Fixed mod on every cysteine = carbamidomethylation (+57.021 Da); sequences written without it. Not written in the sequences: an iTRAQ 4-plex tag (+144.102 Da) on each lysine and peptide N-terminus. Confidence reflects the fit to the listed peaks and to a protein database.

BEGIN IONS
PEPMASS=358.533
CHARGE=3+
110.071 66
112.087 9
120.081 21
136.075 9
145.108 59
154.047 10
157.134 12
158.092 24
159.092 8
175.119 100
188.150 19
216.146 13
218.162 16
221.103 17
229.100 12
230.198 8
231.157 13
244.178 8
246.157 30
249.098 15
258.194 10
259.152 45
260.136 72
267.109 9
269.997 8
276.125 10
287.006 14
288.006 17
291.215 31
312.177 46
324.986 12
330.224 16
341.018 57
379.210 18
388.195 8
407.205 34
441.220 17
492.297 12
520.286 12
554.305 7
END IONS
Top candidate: DFLLEHR [0.99]
Modified residues: only the fixed ones
Formula: C46[13C]3H76N13[15N]O13
Backbone bonds with an ion: 6 of 6
Protein match: Syntaxin-18 (Stx18, Q8VDS8)
Position in protein: 65-71
Stretches of unproven order: none
Identified fragments: 175.119 = y1, 260.136 = b1, 110.071 = imm H, 145.108 = whole tag, 312.177 = y2, 407.205 = b2, 158.092 = y1-NH3, 120.081 = imm F, 379.210 = a2, 441.220 = y3, 249.098 = internal EH-H2O, 520.286 = b3, 492.297 = a3, 267.109 = internal EH, 112.087 = imm R-NH3, 554.305 = y4

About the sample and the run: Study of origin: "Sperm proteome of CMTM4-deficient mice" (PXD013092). The sample is from Mus musculus. The sample: material: sperm; itraq mix: Cmtm4 knockout and wild type. Digest: trypsin. The mass spectrometer used for acquisition was Q Exactive.